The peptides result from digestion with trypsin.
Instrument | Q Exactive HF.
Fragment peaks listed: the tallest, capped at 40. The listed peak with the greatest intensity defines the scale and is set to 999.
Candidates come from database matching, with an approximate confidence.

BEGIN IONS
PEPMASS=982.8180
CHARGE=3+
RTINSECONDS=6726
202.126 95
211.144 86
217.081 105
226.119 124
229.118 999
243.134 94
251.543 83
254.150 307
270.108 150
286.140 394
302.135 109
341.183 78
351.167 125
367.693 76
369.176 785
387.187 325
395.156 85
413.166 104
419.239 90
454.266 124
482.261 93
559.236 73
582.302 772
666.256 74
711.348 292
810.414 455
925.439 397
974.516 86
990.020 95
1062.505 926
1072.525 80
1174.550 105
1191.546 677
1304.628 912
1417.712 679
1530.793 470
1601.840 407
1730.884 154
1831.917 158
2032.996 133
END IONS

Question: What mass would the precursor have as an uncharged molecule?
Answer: The value is 2945.432 Da, the product of (m/z − 1.00728) and 3.

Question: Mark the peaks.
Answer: {"int(ES)": 217.081, "b(2)": 229.118, "int(IE)": 243.134, "b(3)": 286.140, "int(AET)": 302.135, "b(4)-H2O": 369.176, "b(4)": 387.187, "y(3)": 419.239, "b(5)-H2O": 482.261, "y(4)": 582.302, "y(5)": 711.348, "y(6)": 810.414, "y(7)": 925.439, "y(8)": 1062.505, "b(22)-NH3²⁺": 1174.550, "y(9)": 1191.546, "y(10)": 1304.628, "y(11)": 1417.712, "y(12)": 1530.793, "y(13)": 1601.840, "y(14)": 1730.884, "y(15)": 1831.917}

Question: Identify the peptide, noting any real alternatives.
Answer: DLGTIESAQAETEALLLEHDVEYRPF
Reliability: 0.99

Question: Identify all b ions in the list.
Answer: b2, b3 and b4.

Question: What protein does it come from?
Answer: Exosome complex exonuclease DIS3 (DIS3, Q08162), residues 470 to 495.